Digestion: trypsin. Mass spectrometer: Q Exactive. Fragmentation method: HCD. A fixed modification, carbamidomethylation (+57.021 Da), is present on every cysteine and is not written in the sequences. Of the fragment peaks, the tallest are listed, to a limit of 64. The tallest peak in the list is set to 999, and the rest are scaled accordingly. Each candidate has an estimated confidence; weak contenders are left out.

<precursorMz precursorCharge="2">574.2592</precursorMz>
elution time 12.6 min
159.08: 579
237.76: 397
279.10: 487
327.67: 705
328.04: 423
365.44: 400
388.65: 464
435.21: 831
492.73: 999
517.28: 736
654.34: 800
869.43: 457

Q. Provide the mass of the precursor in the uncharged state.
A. The expression (m/z − 1.00728) × 2 evaluates to 1146.504 Da.

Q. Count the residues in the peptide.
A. It contains 9 residues.

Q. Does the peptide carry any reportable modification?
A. Modifications to report: none.

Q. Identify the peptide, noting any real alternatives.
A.
1. YDTNHENVR [99%]

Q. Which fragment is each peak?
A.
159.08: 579 unknown
237.76: 397 unknown
279.10: 487 b2
327.67: 705 y5++
328.04: 423 unknown
365.44: 400 unknown
388.65: 464 unknown
435.21: 831 y7++
492.73: 999 y8++
517.28: 736 y4
654.34: 800 y5
869.43: 457 y7

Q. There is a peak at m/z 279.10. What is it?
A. The peak at m/z 279.10 belongs to b2, i.e. the first 2 residues (YD), charge 1+.